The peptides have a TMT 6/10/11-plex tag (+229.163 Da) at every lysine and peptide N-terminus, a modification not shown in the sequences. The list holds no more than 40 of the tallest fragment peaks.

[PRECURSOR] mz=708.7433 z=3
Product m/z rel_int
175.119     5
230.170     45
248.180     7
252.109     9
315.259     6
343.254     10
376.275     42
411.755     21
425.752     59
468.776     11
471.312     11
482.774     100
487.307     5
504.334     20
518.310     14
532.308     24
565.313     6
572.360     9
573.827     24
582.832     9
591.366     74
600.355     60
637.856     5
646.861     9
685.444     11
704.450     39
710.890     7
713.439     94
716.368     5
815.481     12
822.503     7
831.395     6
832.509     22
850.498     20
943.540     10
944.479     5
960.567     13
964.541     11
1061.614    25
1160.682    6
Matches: {"IQELHNVTQQLSQK": "high, 99%"}
Mods: only the fixed ones; Molecular formula: C87[13C]8H160N24[15N]2O28; Backbone bonds with an ion: 13 of 13; Order not fixed by the main ion series: none
Fragment ions: {"intact tag": 230.17, "int. HN": 252.11, "a1": 315.26, "b1": 343.25, "y1": 376.28, "b5++": 425.75, "b2": 471.31, "b6++": 482.77, "y2-NH3": 487.31, "y2": 504.33, "b7++": 532.31, "a3": 572.36, "b8-H2O++": 573.83, "b8++": 582.83, "y3": 591.37, "b3": 600.36, "b9++": 646.86, "a4": 685.44, "y4": 704.45, "b10++": 710.89, "b4": 713.44, "y5-NH3": 815.48, "a5": 822.50, "y5": 832.51, "b5": 850.50, "y6-NH3": 943.54, "y6": 960.57, "b6": 964.54, "y7": 1061.61, "y8": 1160.68}

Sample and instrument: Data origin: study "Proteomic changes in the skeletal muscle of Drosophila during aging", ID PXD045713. Sample: Drosophila melanogaster. Conditions of this sample: run type: fraction series; strain: w1118; material: thorax (skeletal muscle), male; mixed conditions: age 1 week and 8 weeks; fraction: 6. Enzymatic digestion was performed using trypsin. Fragment spectra were generated by HCD and measured on Orbitrap Fusion.